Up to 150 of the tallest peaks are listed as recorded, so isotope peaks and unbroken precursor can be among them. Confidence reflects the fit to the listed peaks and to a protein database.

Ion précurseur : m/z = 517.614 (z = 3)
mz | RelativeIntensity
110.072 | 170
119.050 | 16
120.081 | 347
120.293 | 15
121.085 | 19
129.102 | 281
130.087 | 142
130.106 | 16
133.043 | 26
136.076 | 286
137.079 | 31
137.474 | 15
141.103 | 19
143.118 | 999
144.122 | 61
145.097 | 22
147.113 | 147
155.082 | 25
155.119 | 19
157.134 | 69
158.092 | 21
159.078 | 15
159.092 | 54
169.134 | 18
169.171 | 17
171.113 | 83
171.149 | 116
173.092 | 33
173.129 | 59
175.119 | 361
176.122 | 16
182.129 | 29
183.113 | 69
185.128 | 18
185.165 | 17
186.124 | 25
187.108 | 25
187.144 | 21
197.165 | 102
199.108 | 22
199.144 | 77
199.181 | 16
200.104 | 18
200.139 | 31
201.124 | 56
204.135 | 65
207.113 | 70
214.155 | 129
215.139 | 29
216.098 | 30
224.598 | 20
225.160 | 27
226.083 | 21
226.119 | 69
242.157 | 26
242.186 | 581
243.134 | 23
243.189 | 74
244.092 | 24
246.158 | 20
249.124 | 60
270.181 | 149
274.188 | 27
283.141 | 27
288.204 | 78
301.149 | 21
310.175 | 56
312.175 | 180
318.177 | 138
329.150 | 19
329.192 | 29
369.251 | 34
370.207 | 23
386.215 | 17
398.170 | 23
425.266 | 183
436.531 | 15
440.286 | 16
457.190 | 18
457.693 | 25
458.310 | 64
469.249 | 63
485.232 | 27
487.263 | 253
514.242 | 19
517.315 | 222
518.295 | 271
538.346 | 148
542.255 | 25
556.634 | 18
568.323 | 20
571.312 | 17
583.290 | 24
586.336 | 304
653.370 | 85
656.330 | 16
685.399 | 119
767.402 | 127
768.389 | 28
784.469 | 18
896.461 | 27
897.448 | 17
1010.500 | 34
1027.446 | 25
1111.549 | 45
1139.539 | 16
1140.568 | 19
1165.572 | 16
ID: [Carbamidomethyl]-LVVATNENDILHR - 85%
Mods: carbamidomethylation on the N-terminus
Calculated monoisotopic mass: 1549.8213 Da
Matched intensity: 43%
Bond coverage: 11 of 12
Measured neutral mass: 1549.820 Da
Residues whose order the peaks leave open: E7-N8
Assignments: 175.119 is y1 +R, 312.175 is y2 +H, 425.266 is y3 +L, 538.346 is y4 +I, 653.370 is y5 +D, 896.461 is y7 +EN, 1010.500 is y8 +N, 1111.549 is y9 +T, 171.113 is b1 +[Carbamidomethyl]-L, 270.181 is b2 +V, 369.251 is b3 +V, 440.286 is b4 +A, 158.092 is y1-NH3, 1165.572 is y10-NH3, 583.290 is y10-NH3²⁺, 143.118 is a1, 242.186 is a2, 145.097 is int. AT-CO, 155.082 is int. AT-H2O, 171.149 is int. VV-CO, 173.092 is int. AT, 199.144 is int. VV, 216.098 is int. TN, 226.083 is int. NE-H2O, 244.092 is int. NE, 110.072 is Imm-H, 144.122 is a1 M+1, 176.122 is y1 M+1, 243.189 is a2 M+1

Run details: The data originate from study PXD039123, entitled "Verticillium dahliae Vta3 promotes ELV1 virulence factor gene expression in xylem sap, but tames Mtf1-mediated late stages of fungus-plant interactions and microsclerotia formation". The sample derives from Verticillium dahliae JR2. Experimental condition: strain: JR2; material: mycelium; medium: potato dextrose medium; time: 5 days growth; extract: GFP-Trap pull-down eluate. The proteins were cleaved with trypsin. The peptides were measured on Q Exactive HF. These are deconvoluted peaks, so an ion of higher charge, the precursor included, can appear at its 1+ m/z.